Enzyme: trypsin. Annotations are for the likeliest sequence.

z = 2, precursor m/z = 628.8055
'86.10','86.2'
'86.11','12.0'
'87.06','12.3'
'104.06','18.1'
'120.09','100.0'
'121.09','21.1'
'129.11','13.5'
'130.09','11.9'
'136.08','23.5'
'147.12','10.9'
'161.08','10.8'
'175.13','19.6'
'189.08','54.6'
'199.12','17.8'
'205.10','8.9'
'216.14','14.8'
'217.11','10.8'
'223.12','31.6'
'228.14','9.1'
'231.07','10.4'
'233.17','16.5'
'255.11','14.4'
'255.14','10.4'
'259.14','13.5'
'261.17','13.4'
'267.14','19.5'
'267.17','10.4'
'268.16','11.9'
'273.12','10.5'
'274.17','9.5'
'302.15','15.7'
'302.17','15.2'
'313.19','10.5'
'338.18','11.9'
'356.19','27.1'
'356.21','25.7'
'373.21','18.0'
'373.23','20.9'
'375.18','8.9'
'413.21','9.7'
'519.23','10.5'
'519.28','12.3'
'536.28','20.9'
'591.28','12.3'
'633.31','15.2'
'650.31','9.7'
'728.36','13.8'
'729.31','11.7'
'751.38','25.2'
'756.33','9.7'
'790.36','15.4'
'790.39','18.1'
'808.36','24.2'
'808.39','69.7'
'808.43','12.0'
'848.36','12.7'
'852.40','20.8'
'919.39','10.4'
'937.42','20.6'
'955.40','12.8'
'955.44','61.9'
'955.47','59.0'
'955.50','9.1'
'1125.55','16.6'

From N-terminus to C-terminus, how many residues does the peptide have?
11 residues.

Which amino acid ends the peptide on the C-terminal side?
Arginine, i.e. R.

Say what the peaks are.
373.23  y3
536.28  y4
650.31  y5
751.38  y6
808.39  y7
955.47  y8
1125.55  y10
189.08  b2
302.15  b3
259.14  y2-NH3
356.19  y3-NH3
519.28  y4-NH3
633.31  y5-NH3
790.39  y7-H2O
937.42  y8-H2O
274.17  a3

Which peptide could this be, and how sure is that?
- MGIFGTNYPTR, 0.99

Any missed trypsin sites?
There are none.